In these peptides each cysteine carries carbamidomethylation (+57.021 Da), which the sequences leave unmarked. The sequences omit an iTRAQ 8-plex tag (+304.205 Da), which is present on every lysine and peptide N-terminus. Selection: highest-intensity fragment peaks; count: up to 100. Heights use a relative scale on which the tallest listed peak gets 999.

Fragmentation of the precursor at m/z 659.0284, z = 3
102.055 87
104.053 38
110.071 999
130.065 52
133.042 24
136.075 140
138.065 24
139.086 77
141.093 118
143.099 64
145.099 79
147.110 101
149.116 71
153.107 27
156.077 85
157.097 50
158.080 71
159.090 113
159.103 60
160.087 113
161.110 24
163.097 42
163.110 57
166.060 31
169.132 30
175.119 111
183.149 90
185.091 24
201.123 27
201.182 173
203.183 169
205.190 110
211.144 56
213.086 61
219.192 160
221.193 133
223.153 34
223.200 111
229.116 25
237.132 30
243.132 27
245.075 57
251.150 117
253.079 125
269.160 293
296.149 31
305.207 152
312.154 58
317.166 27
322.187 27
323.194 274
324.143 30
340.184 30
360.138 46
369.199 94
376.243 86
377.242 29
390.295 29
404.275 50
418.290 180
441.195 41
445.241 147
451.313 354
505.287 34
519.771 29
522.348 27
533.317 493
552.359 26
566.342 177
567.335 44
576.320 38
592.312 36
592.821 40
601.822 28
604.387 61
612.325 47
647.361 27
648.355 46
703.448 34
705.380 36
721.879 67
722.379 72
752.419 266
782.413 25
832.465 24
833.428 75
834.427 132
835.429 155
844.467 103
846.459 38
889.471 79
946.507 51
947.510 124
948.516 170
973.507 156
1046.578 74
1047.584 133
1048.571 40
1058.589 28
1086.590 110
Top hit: LDPVDELHWDK, 99%
Mods: only the fixed ones; Formula: C76[13C]14H139N21[15N]2O26; Theoretical neutral mass: 1974.0672 Da; Mass error: -1.9 ppm; Share of listed intensity explained: 39%; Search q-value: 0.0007; Measured neutral mass: 1974.063 Da
Fragment matches:
immonium E 102.055
immonium H 110.071
immonium W 159.090
int. DPV 312.154
a1 390.295
b1 418.290
int. PVDE 441.195
y4^2 445.241
y1 451.313
b2 533.317
y2 566.342
b8^2 612.325
b9^2 705.380
y9^2 721.879
y9^2 13C 722.379
y3 752.419
b5 844.467
y4 889.471
b6 973.507
a7 1058.589
b7 1086.590

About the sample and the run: Species sampled: Penaeus vannamei. The sample: material: hepatopancreas; treatment: white spot syndrome virus infection; time: 12 h post infection. Proteins were digested with trypsin. Run on Q Exactive HF.